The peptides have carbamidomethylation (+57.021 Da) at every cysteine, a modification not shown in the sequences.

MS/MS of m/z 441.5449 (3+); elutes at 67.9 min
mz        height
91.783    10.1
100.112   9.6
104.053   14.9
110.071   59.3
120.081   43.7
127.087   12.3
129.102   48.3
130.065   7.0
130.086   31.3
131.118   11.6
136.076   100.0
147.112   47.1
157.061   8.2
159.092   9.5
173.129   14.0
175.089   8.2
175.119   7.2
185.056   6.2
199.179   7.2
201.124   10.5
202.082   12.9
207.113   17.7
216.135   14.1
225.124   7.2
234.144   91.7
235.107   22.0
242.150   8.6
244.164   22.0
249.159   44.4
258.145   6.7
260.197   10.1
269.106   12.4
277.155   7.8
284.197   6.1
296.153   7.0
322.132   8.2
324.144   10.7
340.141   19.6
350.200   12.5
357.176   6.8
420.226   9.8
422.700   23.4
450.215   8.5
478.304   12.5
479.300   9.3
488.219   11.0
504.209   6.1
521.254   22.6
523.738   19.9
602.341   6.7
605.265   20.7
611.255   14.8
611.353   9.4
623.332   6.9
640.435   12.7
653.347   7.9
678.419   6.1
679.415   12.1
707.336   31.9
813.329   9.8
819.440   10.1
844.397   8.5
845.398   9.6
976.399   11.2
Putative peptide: IYAMHWATDSK
Assignment confidence: very high, 99%
Monoisotopic mass: 1321.6125 Da; Explained intensity: 63%; Bond coverage: 10 of 10; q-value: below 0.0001; Protein's organism: Mus musculus; Stretches of unproven order: none
Annotated peaks: 136.076 = Imm-Y, 234.144 = y2, 110.071 = Imm-H, 129.102 = y1-H2O, 147.112 = y1, 249.159 = a2, 707.336 = y6, 130.086 = y1-NH3, 422.700 = y7^2+, 521.254 = y5, 235.107 = int(YA), 605.265 = y10^2+, 523.738 = y9^2+, 340.141 = int(AMH), 207.113 = int(YA-CO), 104.053 = Imm-M, 216.135 = y2-H2O, 269.106 = int(MH), 488.219 = y8^2+, 324.144 = int(HW), 159.092 = Imm-W, 450.215 = y4, 844.397 = y7, 175.089 = y3^2+, 277.155 = b2

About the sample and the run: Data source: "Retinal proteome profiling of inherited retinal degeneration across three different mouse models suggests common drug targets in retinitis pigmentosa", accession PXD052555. Sample from Mus musculus. Sample details: material: retina; genotype: Pde6b rd10 homozygous; health: retinitis pigmentosa model; time: postnatal day 38; setting: dark rearing to postnatal day 28, then cyclic light rearing for 9 days; sex: female. Digested with trypsin. MS2 spectra: HCD, acquired on Q Exactive.